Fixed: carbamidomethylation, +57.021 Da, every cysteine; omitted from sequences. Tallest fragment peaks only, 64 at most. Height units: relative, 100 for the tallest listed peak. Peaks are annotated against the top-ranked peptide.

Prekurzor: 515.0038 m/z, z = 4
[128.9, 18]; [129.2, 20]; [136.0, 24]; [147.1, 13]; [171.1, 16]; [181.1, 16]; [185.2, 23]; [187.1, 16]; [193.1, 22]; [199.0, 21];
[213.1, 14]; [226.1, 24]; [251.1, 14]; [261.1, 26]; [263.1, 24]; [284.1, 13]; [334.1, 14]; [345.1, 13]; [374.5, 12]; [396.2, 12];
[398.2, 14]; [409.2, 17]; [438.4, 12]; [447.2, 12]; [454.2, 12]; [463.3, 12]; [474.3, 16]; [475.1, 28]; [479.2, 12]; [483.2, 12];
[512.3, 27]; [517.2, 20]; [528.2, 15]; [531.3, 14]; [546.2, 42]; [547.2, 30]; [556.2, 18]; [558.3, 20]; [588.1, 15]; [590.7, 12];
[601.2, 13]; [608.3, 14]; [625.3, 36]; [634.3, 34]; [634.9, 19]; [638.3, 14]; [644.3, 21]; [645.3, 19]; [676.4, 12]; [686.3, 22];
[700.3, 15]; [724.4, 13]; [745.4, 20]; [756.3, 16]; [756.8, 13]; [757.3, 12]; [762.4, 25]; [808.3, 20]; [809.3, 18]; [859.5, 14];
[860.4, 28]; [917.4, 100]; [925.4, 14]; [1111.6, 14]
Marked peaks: 136.0 -> imm Y | 147.1 -> y1 | 185.2 -> a2 | 213.1 -> b2 | 261.1 -> y2 | 398.2 -> y3 | 447.2 -> a4 | 463.3 -> y7²⁺ | 475.1 -> b4 | 512.3 -> y4 | 517.2 -> b10²⁺ | 528.2 -> b5-H2O or y14³⁺ | 546.2 -> b5 | 556.2 -> y9²⁺ | 608.3 -> y5-NH3 | 625.3 -> y5 | 634.3 -> y11²⁺ | 745.4 -> y6-NH3 | 756.3 -> y13²⁺ | 762.4 -> y6 | 925.4 -> y7 | 1111.6 -> y9
Candidates:
1. VIM(+15.99)DAPM(+15.99)GVSVYHINHNK, probability 0.99
PTMs: oxidation on M3 and oxidation on M7 | Chemical formula: C89H141N25O27S2 | Explained intensity: 37% | Protein match: Pathogenesis-related transcriptional factor and ERF (Tery_4536, Q10W58) | Position in protein: 53-70 | Organism: Trichodesmium erythraeum

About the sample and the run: Sample organism: Trichodesmium erythraeum IMS101. Sample conditions: strain: IMS101. The protease used was trypsin. MS instrument: Orbitrap Fusion. Fragment masses are of low resolution, good to about 0.5 m/z.